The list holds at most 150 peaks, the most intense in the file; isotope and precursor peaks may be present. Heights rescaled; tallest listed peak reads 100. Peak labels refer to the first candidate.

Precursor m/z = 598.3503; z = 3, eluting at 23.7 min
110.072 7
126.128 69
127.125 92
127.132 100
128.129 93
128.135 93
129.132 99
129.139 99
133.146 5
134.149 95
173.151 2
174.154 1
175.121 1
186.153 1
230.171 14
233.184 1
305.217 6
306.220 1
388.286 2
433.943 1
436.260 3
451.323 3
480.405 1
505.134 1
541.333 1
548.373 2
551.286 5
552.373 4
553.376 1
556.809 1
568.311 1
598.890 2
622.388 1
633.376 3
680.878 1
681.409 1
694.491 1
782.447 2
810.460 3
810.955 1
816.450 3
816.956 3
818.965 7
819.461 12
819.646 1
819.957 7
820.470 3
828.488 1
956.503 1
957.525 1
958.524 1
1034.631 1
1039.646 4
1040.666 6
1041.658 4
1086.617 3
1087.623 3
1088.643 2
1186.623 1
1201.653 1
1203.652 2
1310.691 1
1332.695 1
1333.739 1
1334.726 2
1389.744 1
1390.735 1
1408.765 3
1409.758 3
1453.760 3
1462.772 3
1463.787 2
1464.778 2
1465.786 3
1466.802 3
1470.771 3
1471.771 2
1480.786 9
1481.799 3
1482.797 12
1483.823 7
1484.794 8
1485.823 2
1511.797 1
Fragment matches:
451.323,y1
552.373,y2
681.409,y3
810.460,y4
436.260,b1
551.286,b2
305.217,cleaved tag
126.128,tag reporter
127.125,tag reporter
127.132,tag reporter
128.129,tag reporter
128.135,tag reporter
129.132,tag reporter
129.139,tag reporter
133.146,tag reporter
134.149,tag reporter
306.220,cleaved tag isotope
553.376,y2 isotope
Top candidate: [+304.2071]-MDK[+304.2071]EETK[+304.2071]
Chance of being right: 0.90
PTMs: a TMTpro tag on the N-terminus, a TMTpro tag on K3 and a TMTpro tag on K7; Precursor mass error: +3.8 ppm; Share of listed intensity explained: 80%; Protein: Calumenin (Calu, O35887); Order not fixed by the main ion series: none

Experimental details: Organism: Mus musculus. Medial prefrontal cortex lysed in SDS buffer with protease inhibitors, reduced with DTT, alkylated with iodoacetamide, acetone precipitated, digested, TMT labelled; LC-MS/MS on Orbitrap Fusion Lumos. Experimental condition: material: medial prefrontal cortex. The peptides result from digestion with trypsin. MS used: Orbitrap Fusion Lumos.